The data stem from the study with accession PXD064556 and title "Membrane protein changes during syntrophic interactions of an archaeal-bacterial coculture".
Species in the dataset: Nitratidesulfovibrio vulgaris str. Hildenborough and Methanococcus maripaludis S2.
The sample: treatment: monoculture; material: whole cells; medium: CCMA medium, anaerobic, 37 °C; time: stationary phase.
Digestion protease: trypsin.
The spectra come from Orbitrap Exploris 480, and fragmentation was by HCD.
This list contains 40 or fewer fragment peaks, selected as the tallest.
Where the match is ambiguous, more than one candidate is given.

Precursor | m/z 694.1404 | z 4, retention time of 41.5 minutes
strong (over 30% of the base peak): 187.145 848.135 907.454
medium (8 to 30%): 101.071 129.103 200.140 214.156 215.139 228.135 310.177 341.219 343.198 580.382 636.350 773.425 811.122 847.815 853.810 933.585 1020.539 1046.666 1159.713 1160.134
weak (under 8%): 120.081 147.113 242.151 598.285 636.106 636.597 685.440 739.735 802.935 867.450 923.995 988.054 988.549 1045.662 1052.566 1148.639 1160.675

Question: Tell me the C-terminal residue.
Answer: Residue: lysine (K).

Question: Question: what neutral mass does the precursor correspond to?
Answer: A neutral mass of 2772.532 Da follows from (m/z − 1.00728) × 4.

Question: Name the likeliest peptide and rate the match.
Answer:
1) TIQLTLEKLEEDLVKLPQKEDYK (99%)

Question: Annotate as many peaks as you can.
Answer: [(147.113, "y1"), (310.177, "y2"), (907.454, "y7"), (1020.539, "y8"), (1148.639, "y9"), (802.935, "y13++"), (867.450, "y14++"), (923.995, "y15++"), (988.054, "y16++"), (1052.566, "y17++"), (739.735, "y18+++"), (773.425, "y19+++"), (811.122, "y20+++"), (853.810, "y21+++"), (215.139, "b2"), (343.198, "b3"), (129.103, "y1-H2O"), (187.145, "a2"), (214.156, "internal IQ-CO"), (242.151, "internal IQ"), (598.285, "internal PQKED"), (101.071, "Q immonium"), (988.549, "y16++ M+1")]

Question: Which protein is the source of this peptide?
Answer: A-type ATP synthase subunit E (atpE, Q6LYF0, Methanococcus maripaludis), residues 81 to 103.

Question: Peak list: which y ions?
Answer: y1, y2, y7, y8, y9, y13, y14, y15, y16, y17, y18, y19, y20 and y21.

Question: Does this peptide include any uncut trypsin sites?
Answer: The missed-cleavage count is 3, with no cut after K8, K15 and K19.

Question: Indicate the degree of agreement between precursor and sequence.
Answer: Error in ppm: +5.9 (calculated m/z 694.1363).